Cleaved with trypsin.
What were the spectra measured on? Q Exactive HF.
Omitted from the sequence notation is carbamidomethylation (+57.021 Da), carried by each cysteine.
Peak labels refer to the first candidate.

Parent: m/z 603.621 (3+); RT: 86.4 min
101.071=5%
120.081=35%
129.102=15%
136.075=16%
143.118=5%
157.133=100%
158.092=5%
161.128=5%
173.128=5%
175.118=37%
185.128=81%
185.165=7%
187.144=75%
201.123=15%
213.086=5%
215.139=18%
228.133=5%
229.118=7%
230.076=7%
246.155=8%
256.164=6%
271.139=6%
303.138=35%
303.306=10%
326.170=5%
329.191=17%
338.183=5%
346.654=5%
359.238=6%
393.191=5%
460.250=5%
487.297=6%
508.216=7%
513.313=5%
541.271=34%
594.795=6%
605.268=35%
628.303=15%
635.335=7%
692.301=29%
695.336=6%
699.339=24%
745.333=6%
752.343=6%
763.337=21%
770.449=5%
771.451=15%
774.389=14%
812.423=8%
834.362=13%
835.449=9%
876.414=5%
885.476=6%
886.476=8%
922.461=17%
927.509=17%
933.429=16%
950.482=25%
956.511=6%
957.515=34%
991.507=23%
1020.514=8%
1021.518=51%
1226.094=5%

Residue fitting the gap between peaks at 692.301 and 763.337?
The two peaks differ by 71.036; this matches alanine (A), residue mass 71.037.

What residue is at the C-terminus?
Arginine [R].

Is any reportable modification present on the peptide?
Yep: oxidation on M16.

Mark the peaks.
175.118 (y(1)+ +R); 393.191 (y(3)+ +AM[Oxidation]); 508.216 (y(4)+ +D); 605.268 (y(5)+ +P); 303.138 (y(5)++); 692.301 (y(6)+ +S); 346.654 (y(6)++); 763.337 (y(7)+ +A); 876.414 (y(8)+ +I); 230.076 (b(3)+ +GGD); 834.362 (b(8)+); 933.429 (b(9)+ +V); 158.092 (y(1)-NH3+); 329.191 (y(3)-CH4SO+); 541.271 (y(5)-CH4SO+); 271.139 (y(5)-CH4SO++); 628.303 (y(6)-CH4SO+); 699.339 (y(7)-CH4SO+); 745.333 (y(7)-H2O+); 812.423 (y(8)-CH4SO+); 136.075 (Imm-Y)

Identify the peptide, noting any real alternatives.
GGDLNYDVVIASPDAM[Oxidation]R
Confidence in the match: 0.99

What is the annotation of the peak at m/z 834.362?
Peak m/z 834.362 -> b(8)+: the first 8 residues (GGDLNYDV), charge 1+.

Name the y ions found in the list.
y1, y3, y4, y5, y6, y7 and y8.

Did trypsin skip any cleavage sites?
None were missed.

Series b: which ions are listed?
b3, b8 and b9.